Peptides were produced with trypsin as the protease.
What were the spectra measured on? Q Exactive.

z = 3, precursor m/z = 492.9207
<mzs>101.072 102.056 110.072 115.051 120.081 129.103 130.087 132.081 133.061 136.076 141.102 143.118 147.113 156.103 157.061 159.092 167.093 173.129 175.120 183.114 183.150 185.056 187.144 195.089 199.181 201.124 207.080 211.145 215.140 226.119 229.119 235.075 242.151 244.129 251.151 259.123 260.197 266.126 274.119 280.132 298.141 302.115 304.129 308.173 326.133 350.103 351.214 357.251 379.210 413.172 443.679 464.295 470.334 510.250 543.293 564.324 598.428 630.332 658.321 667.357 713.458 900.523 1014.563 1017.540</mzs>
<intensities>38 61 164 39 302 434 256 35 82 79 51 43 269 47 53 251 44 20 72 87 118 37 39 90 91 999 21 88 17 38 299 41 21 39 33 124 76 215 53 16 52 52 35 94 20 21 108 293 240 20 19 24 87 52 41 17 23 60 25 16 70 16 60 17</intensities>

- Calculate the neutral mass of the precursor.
  Subtract 1.00728 from the m/z and multiply the result by 3: 1475.740 Da.

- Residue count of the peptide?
  The peptide is 12 residues long.

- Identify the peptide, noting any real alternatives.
  M[Oxidation]SDLDWDKLPLK (confident)

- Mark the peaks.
  129.103 y1-H2O
357.251 y3
147.113 y1
130.087 y1-NH3
159.092 immonium W
470.334 y4
260.197 y2
713.458 y6
1014.563 y8
543.293 internal WDKL
235.075 b2
598.428 y5
350.103 b3
207.080 a2
564.324 y9++

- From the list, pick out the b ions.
  b2 and b3.

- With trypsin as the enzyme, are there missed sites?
  n = 1; after K8.